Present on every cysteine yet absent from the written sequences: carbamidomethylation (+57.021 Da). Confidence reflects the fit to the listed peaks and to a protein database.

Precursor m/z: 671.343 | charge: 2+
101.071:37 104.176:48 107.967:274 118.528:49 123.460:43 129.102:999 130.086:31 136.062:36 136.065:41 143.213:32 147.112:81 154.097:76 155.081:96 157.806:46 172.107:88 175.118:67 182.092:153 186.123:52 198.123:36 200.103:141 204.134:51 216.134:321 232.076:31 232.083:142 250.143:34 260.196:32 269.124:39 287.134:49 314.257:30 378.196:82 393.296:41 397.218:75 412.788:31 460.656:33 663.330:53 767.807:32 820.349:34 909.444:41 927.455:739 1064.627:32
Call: QASKPGFTFSSGK, almost certain
Modifications: none; Monoisotopic mass: 1340.6725 Da; Cleavages seen: 6 of 12; Neutral mass: 1340.671 Da; Order taken from the database: Q1-A2, P5-F9
Peak annotations:
101.07 → a1
129.10 → y1-H2O
130.09 → y1-NH3
147.11 → y1
172.11 → a2
182.09 → b2-H2O
186.12 → y2-H2O
200.10 → b2
204.13 → y2
269.12 → b3-H2O
287.13 → b3
378.20 → y4
397.22 → b4-H2O
909.44 → y9-H2O
927.46 → y9

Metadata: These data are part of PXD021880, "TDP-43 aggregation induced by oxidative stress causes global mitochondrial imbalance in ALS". The sample comes from Mus musculus. Protease used: trypsin. The instrument was Q Exactive HF. The peak lists were processed by MaxQuant, which moves fragments of known charge to their 1+ m/z.